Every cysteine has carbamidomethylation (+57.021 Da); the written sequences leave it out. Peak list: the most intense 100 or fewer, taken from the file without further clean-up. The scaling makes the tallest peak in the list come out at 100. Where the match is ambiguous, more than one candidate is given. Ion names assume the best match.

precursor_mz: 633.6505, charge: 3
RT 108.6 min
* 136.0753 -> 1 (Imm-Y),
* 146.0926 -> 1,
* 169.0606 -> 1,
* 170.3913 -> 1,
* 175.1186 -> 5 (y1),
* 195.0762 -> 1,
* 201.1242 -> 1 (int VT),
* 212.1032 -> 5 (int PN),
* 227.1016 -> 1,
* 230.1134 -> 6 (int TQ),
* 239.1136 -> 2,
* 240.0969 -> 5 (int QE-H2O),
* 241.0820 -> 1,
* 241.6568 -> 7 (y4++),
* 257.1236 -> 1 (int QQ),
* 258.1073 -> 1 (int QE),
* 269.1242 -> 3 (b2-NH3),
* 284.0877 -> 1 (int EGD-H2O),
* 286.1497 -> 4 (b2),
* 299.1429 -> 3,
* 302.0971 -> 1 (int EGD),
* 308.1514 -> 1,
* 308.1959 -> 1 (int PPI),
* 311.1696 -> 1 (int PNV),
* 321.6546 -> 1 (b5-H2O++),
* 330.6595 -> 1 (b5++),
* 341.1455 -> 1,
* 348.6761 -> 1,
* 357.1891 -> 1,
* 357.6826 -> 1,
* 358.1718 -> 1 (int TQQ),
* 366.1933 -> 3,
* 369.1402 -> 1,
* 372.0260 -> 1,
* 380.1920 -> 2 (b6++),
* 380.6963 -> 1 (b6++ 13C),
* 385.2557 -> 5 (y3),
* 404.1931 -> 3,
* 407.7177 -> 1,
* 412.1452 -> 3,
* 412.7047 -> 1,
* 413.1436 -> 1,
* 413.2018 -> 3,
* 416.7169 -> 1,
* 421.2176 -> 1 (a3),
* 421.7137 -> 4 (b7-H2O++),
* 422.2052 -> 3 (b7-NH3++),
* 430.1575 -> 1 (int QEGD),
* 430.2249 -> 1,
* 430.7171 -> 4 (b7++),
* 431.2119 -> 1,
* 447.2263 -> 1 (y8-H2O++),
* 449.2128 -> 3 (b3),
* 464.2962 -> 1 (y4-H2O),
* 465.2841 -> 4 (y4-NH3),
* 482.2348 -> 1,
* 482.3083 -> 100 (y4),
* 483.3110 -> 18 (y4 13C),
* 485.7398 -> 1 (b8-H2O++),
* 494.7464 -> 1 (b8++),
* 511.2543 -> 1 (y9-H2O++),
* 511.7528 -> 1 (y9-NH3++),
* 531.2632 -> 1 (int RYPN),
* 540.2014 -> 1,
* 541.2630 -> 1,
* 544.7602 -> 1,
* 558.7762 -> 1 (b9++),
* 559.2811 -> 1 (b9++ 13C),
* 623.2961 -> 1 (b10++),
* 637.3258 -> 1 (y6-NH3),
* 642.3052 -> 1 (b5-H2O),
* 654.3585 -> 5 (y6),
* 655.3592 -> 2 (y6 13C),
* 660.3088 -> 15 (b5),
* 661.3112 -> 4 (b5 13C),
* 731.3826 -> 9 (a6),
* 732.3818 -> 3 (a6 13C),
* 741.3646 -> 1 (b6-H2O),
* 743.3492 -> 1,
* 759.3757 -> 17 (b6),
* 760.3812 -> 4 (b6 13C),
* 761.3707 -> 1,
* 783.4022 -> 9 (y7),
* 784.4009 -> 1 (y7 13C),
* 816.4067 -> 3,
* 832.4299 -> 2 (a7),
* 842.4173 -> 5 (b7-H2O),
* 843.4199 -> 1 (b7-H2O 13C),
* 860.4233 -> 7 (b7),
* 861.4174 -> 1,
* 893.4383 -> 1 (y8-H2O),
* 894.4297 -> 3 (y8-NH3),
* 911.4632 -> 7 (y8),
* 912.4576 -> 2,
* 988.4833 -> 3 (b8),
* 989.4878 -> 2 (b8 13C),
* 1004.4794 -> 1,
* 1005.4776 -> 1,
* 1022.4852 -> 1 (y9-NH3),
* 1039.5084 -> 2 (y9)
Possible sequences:
  ERYPNVTQQEGDPPIR (0.99)
Modifications: none
Theoretical neutral mass: 1897.9282 Da
Precursor mass error: +0.8 ppm
Explained intensity: 86%
Bond coverage: 11 of 15
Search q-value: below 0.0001
From protein: Metallo-beta-lactamase domain-containing protein (TRIADDRAFT_37642, B3RTI2)
Residues the ladder does not order: E1-R2, P4-N5, G11-D12, P14-I15

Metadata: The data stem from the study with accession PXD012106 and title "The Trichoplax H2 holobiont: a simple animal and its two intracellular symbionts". Organism: Trichoplax sp. H2. Digest: trypsin. Spectra were recorded on Q Exactive using HCD fragmentation.